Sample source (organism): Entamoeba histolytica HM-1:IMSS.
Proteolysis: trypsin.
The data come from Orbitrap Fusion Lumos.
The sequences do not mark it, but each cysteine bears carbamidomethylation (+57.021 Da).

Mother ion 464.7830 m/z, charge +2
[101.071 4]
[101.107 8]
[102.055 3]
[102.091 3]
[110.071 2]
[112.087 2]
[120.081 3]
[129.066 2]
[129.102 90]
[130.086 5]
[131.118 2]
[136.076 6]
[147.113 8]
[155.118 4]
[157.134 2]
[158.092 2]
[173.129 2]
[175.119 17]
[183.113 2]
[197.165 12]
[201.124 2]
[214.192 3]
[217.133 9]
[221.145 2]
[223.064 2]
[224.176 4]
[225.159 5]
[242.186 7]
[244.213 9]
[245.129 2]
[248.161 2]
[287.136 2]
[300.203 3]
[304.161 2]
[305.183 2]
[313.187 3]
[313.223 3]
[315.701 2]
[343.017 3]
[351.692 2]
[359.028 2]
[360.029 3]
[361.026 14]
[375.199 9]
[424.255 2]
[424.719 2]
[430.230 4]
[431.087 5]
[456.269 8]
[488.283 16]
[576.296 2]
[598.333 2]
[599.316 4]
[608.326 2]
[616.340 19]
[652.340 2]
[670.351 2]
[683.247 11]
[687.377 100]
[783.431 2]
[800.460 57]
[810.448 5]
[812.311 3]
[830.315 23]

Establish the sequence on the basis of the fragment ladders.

The uncharged mass of the precursor at m/z 464.7830 (2+) is 927.551 Da.

From the C-terminus, the y series, with water plus one proton (19.018) as its origin:
y1 175.119: +156.101 = R
y2 304.161: +129.042 = E
y3 375.199: +71.038 = A
y4 488.283: +113.084 = L/I
y5 616.340: +128.057 = Q
y6 687.377: +71.037 = A
y7 800.460: +113.083 = L/I
MH+ minus the last y ion: 128.10 = K

b ions in order from the N-terminus, measured from a proton (1.007):
b2 242.186: +241.179 = a gap that could be K + L/I
b3 313.223: +71.037 = A

The matching sequence is KLAQLAER, which has a calculated mass of 927.550 Da. Caveat: nothing in these steps tells L from I.

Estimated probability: 99%
Peak labels: 101.071 is imm(Q) | 101.107 is a1 | 102.055 is imm(E) | 112.087 is imm(R-NH3) | 158.092 is y1-NH3 | 175.119 is y1 | 214.192 is a2 | 221.145 is b4²⁺ | 224.176 is b2-H2O | 225.159 is b2-NH3 | 242.186 is b2 | 287.136 is y2-NH3 | 304.161 is y2 | 313.187 is internal-LAQ | 313.223 is b3 | 375.199 is y3 | 424.255 is b4-NH3 | 456.269 is parent-NH3²⁺ | 488.283 is y4 | 598.333 is y5-H2O | 599.316 is y5-NH3 | 616.340 is y5 | 670.351 is y6-NH3 | 687.377 is y6 | 783.431 is y7-NH3 | 800.460 is y7